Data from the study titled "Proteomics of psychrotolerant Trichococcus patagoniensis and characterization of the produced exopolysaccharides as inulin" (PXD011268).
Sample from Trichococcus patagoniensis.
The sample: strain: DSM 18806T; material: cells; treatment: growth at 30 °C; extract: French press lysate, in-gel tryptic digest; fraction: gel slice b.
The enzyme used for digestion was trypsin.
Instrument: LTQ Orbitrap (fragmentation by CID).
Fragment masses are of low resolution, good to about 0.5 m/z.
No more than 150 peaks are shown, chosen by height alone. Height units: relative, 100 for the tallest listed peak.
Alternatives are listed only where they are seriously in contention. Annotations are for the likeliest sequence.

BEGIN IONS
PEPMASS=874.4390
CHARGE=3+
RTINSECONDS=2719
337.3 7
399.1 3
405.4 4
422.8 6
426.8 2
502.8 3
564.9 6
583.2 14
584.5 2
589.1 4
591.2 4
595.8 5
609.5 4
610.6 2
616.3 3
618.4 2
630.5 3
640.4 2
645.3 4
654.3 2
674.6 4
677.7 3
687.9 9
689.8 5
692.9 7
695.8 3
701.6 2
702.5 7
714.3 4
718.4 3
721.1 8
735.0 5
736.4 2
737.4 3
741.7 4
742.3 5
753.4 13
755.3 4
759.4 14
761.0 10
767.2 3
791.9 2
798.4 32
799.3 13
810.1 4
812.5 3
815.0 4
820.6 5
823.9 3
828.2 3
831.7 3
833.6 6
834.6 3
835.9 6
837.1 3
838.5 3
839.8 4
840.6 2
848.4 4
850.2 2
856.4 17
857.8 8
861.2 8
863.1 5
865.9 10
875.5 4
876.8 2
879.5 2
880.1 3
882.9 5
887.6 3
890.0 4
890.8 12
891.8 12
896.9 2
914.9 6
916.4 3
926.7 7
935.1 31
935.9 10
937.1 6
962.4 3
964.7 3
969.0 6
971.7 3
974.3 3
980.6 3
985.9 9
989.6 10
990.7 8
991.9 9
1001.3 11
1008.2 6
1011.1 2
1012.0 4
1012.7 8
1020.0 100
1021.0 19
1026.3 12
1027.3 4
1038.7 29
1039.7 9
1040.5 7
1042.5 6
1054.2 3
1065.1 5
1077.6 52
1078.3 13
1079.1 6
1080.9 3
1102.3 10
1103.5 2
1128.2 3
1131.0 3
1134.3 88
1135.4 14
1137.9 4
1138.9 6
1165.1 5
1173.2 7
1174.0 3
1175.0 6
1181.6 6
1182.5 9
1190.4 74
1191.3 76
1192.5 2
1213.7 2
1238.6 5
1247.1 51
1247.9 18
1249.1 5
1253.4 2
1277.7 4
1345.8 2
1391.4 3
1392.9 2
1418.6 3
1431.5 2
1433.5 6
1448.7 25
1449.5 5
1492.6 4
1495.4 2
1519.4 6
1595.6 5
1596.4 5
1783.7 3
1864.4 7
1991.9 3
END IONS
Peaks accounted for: 759.4 y6, 989.6 y8 +DD, 1102.3 y9 +I, 1448.7 y12 +GC[+57.0215]E, 1595.6 y13 +F, 798.4 y13^2, 891.8 y14^2 +W, 935.1 y15^2 +S, 991.9 y16^2 +I, 1020.0 y17^2 +G, 1077.6 y18^2 +D, 1134.3 y19^2 +I, 1190.4 y20^2 +I, 1247.1 y21^2 +I, 583.2 b5, 640.4 b6 +G, 753.4 b7 +I, 1991.9 b17, 856.4 y7-H2O, 865.9 b15-H2O^2 or b15-NH3^2, 990.7 y8 iso1, 1449.5 y12 iso1, 1596.4 y13 iso1
Assignment: KIIIDGISWFGC[+57.0215]EIDDEKNNVR
Reliability: confident
Not ruled out: none found
Modified residues: carbamidomethylation on C12
Theoretical neutral mass: 2620.2955 Da
Precursor mass error: -0.1 ppm
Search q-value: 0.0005
Source protein: Acetate kinase (ackA, A0A2T5IR71)
Taxon: Trichococcus patagoniensis
Measured neutral mass: 2620.295 Da
Stretches of unproven order: G11-E13, K18-R22